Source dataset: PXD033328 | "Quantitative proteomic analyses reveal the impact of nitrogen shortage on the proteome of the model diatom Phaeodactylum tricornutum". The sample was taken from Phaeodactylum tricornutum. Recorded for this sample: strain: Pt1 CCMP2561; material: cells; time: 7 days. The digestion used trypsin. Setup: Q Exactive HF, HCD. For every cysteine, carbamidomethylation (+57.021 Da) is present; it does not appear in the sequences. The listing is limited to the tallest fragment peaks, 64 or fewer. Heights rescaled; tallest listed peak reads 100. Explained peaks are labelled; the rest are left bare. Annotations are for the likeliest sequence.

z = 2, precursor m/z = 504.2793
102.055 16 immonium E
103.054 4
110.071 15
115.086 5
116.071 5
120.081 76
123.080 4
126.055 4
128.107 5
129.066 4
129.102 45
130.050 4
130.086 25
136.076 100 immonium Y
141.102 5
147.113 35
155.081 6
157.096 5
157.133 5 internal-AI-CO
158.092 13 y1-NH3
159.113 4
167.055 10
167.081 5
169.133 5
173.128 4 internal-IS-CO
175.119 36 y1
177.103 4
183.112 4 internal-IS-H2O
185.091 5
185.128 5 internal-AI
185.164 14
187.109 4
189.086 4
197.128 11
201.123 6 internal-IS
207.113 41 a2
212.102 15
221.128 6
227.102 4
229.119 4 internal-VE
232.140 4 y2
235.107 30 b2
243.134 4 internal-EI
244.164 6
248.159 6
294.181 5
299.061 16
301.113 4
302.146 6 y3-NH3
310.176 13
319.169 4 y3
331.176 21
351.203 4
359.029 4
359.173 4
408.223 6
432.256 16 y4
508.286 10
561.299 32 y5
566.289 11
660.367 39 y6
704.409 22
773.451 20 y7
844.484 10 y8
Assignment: YAIVEISGR
Match probability: 0.99
Modified residues: none; Formula: C45H74N12O14; Mass error: -0.7 ppm; Protein: Large ribosomal subunit protein bL21c (rpl21, A0T0G3); Position in protein: 3-11